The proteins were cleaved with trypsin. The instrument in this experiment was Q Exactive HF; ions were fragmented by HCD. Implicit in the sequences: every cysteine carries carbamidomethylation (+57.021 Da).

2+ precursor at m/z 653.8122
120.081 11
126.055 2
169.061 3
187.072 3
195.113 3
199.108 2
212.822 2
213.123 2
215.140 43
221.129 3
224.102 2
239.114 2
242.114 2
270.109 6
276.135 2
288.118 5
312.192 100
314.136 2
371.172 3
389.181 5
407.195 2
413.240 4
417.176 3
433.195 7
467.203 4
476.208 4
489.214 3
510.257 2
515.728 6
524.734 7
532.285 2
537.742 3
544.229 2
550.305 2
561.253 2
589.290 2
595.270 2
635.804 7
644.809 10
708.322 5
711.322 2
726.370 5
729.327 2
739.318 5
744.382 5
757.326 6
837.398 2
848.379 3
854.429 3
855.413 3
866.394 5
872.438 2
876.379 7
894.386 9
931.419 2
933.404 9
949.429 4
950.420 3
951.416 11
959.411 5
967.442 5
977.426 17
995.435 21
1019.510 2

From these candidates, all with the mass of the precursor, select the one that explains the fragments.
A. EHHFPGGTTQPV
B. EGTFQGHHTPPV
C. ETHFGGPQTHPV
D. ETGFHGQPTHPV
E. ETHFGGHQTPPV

Chosen: B (EGTFQGHHTPPV).

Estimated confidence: very strong, 99%
Fragment annotation: imm F 120.081 | b2-H2O 169.061 | b2 187.072 | internal-PP 195.113 | internal-TP 199.108 | y2 215.140 | internal-HT 239.114 | b3-H2O 270.109 | internal-FQ 276.135 | b3 288.118 | y3 312.192 | y4 413.240 | b4-H2O 417.176 | internal-GHHT 433.195 | b9-H2O++ 489.214 | y9++ 510.257 | y5-H2O 532.285 | b10-H2O++ 537.742 | y5 550.305 | y11++ 589.290 | b11++ 595.270 | prec-H2O++ 644.809 | y7-H2O 726.370 | a7 729.327 | b7-H2O 739.318 | y7 744.382 | b7 757.326 | y8-H2O 854.429 | y8-NH3 855.413 | a8 866.394 | y8 872.438 | b8-H2O 876.379 | b8 894.386 | a9 967.442 | b9-H2O 977.426 | b9 995.435 | y9 1019.510